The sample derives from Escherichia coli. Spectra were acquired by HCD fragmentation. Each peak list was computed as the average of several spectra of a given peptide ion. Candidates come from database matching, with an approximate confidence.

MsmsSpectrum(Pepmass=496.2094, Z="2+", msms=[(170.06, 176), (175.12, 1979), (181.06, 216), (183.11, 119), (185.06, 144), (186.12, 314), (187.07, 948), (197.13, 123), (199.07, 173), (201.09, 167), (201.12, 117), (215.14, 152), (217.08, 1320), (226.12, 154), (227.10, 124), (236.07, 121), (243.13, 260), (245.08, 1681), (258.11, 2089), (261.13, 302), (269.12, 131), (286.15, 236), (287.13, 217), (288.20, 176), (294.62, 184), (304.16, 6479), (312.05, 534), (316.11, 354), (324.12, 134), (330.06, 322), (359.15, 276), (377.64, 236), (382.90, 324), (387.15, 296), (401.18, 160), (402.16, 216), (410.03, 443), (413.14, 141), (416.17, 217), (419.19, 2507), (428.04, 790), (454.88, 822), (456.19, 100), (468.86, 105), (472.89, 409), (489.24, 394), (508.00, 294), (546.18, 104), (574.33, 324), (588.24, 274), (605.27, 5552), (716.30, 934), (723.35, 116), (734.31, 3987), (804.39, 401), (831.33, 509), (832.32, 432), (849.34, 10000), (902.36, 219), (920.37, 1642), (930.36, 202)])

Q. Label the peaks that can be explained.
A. 175.12 [y1 +R]; 304.16 [y2 +E]; 419.19 [y3 +D]; 605.27 [y4 +W]; 734.31 [y5 +E]; 849.34 [y6 +D]; 920.37 [y7 +A]; 258.11 [b3 +AAD]; 387.15 [b4 +E]; 286.15 [y2-H2O]; 287.13 [y2-NH3]; 401.18 [y3-H2O]; 402.16 [y3-NH3]; 588.24 [y4-NH3]; 294.62 [y4-NH3²⁺]; 716.30 [y5-H2O]; 831.33 [y6-H2O]; 416.17 [y6-H2O²⁺]; 902.36 [y7-H2O]; 359.15 [a4]; 187.07 [int AD]; 217.08 [int DE-CO]; 245.08 [int DE]; 316.11 [int ADE]; 546.18 [int DEWD]; 832.32 [y6-H2O 13C]

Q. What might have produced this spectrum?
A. {"AADEWDER": 0.99}

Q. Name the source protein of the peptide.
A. Acidic protein MsyB (msyB, P25738), residues 117 to 124.

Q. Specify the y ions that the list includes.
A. y1, y2, y3, y4, y5, y6 and y7.

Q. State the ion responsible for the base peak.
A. The peak at m/z 849.34 comes from y6, that is, the last 6 residues (DEWDER), charge 1+.